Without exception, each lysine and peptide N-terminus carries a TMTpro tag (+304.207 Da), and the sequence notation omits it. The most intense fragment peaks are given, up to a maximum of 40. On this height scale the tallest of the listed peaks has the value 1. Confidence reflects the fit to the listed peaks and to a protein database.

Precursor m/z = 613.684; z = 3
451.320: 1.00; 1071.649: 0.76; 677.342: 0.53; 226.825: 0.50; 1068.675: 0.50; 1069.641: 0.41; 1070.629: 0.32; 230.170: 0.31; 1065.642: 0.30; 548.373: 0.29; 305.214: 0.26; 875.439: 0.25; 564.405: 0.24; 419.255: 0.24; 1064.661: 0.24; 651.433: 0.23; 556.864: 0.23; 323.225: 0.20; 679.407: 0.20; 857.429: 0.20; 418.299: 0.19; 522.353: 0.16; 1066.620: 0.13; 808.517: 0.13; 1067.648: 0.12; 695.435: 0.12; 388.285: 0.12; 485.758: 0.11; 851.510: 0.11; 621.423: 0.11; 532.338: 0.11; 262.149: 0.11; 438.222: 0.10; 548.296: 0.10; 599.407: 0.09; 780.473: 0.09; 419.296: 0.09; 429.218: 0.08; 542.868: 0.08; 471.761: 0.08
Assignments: 451.320 [y1], 564.405 [y2], 651.433 [y3], 780.473 [y4], 851.510 [y5], 1065.642 [y7], 548.296 [b2], 677.342 [b3], 875.439 [b5], 857.429 [b5-H2O], 305.214 [tag ion]
Proposed peptide: DQEPTLAESLK (confidence 99%)
Formula: C68[13C]14H137N15[15N]4O27
Theoretical neutral mass: 1838.0282 Da
Bonds covered: 9 of 10
Protein match: ASP external chaperone domain-containing protein (Bd0375, Q6MQT5)
Neutral mass: 1838.030 Da

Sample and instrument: This one is from Bdellovibrio bacteriovorus HD100. Sample conditions: strain: HD100 and K-12 MG1655; material: cell pellet; genotype: wild type; medium: Ca/HEPES buffer. Protease: trypsin. Spectrometer: Orbitrap Fusion Lumos.